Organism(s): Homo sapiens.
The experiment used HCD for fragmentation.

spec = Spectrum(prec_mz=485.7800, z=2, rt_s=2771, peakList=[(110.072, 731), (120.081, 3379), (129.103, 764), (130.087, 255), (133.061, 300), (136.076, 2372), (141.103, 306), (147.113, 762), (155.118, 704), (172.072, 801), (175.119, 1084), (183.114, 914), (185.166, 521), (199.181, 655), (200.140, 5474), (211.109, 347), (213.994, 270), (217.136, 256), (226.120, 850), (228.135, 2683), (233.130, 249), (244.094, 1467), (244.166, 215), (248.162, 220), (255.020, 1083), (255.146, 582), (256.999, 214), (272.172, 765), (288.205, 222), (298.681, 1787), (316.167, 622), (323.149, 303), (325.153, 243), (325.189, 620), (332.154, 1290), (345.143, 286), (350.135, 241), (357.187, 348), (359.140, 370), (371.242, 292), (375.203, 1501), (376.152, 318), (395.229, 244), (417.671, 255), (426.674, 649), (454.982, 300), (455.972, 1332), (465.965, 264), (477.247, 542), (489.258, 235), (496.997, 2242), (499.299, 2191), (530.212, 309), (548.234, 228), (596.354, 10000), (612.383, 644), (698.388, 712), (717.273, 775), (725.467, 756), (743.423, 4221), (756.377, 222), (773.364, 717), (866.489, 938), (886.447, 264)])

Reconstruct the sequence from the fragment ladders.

Precursor m/z 485.7800, charge 2+, neutral mass 969.545 Da.

y series, C-terminal end first, starting from the mass of water plus a proton (19.018):
y1 175.119: +156.101 = R
y2 272.172: +97.053 = P
y3 371.242: +99.070 = V
y4 499.299: +128.057 = Q
y5 596.354: +97.055 = P
y6 743.423: +147.069 = F
Gap from the last y ion to MH+: 227.13 = a mass that would fit A + R, or L/I + N, or Q + V

b series, N-terminal residue first, counted from a proton (1.007):
b2 228.135: +227.128 = a mass that would fit A + R, or L/I + N, or Q + V
b3 375.203: +147.068 = F

These singly charged ions give only part of the sequence: [gap 227.128]FPQVPR.

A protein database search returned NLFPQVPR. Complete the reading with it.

227.128: NL, 227.127 by calculation
The peptide's calculated mass is 969.540 Da.

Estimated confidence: 99%
Fragment matches: 120.081 -> imm F, 175.119 -> y1, 200.140 -> a2, 211.109 -> b2-NH3, 226.120 -> internal-PQ, 228.135 -> b2, 255.146 -> y2-NH3, 272.172 -> y2, 298.681 -> y5 2+, 325.189 -> internal-PQV, 371.242 -> y3, 375.203 -> b3, 499.299 -> y4, 596.354 -> y5, 743.423 -> y6